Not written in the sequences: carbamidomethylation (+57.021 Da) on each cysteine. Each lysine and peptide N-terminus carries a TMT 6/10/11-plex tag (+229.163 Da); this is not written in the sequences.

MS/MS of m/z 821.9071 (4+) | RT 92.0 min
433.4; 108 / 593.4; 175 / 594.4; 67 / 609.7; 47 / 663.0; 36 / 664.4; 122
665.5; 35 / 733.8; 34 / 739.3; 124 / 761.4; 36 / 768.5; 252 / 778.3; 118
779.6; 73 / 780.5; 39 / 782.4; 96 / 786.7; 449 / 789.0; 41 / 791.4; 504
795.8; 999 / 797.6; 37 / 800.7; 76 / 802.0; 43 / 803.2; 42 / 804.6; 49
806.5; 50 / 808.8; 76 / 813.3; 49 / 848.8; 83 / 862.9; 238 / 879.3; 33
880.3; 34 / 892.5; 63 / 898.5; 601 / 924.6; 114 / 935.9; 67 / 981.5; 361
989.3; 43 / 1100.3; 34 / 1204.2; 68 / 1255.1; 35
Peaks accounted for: 433.4 is y2, 593.4 is y3, 594.4 is y3 13C, 663.0 is y10++, 664.4 is y4, 665.5 is y4 13C, 739.3 is b9++, 761.4 is y5-NH3, 778.3 is y5, 786.7 is b10-H2O++, 795.8 is b10++, 848.8 is y13++
Sequence: GLLDSEDCKLPCNP(ox)CATTNACGK
Posterior probability: 0.20
Alternative assignments: GLLDSEDCKLP(ox)CNPCATTNACGK 0.15
Too few site-determining ions to place the modification firmly.

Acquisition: The biological source of the sample is Homo sapiens. Proteins were subjected to digestion with trypsin. Fragmentation by CID; spectra measured on Orbitrap Fusion. Fragment tolerance: 0.5 m/z.